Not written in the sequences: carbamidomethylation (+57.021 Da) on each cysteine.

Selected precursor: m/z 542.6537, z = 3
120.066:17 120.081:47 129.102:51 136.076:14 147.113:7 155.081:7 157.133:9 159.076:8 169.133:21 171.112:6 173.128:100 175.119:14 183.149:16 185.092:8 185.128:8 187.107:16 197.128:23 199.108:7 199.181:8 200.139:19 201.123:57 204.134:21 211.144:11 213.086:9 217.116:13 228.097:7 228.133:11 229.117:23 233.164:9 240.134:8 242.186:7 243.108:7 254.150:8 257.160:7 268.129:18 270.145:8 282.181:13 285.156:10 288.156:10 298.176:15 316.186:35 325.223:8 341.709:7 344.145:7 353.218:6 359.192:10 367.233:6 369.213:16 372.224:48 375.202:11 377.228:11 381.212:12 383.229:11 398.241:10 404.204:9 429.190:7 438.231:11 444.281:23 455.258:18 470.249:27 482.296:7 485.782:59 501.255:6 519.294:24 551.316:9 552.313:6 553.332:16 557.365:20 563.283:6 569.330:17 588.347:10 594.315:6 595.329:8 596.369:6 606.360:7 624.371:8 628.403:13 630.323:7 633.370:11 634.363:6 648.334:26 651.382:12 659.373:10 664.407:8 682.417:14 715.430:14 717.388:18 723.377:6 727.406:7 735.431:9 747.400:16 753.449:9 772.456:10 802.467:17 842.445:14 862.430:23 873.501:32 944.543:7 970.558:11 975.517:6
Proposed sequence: TVSPLALAASSAIKPVT (0.99)
PTMs: none; Molecular formula: C73H128N18O23; Calculated mass: 1624.9400 Da; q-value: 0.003; Order taken from the database: T1-V2, P4-A6, P15-V16
Marked peaks: 120.066 y_1; 316.186 y_3; 444.281 y_4; 557.365 y_5; 628.403 y_6; 715.430 y_7; 802.467 y_8; 873.501 y_9; 944.543 y_10; 201.123 b_2; 288.156 b_3; 569.330 b_6; 682.417 b_7; 753.449 b_8; 298.176 y_3-H2O; 270.145 b_3-H2O; 551.316 b_6-H2O; 664.407 b_7-H2O; 173.128 a_2; 282.181 internal PLA; 325.223 internal KPV; 359.192 internal SSAI; 369.213 internal SPLA

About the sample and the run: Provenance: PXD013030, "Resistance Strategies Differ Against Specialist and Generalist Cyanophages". The digesting enzyme was trypsin. The spectra come from Q Exactive, and fragmentation was by HCD.